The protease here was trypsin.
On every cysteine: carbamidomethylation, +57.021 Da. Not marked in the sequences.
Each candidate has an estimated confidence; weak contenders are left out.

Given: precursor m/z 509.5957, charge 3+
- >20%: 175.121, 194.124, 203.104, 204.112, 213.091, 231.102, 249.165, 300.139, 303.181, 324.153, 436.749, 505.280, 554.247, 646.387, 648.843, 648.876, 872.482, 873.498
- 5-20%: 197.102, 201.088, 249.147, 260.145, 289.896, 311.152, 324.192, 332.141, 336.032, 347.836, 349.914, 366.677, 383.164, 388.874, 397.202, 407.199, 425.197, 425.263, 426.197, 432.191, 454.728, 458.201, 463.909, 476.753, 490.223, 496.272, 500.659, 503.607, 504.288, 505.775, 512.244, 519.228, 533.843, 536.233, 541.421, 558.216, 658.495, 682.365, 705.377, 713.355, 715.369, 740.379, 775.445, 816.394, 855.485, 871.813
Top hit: TETWHPETEIKR
Confidence in the match: very strong, 99%
Next best: nothing close
Elemental formula: C67H103N19O22
Monoisotopic mass: 1525.7525 Da
Mass error: +8.3 ppm
Intensity explained: 44%
Backbone bonds with an ion: 8 of 11
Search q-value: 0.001
Assignments: y1 at 175.121, a2 at 203.104, b2-H2O at 213.091, b2 at 231.102, b3 at 332.141, internal TWH at 425.197, b7-H2O++ at 432.191, y7++ at 436.749, y8-H2O++ at 496.272, y8++ at 505.280, y5 at 646.387, y10++ at 648.843, y11++ at 713.355, y6 at 775.445, y7 at 872.482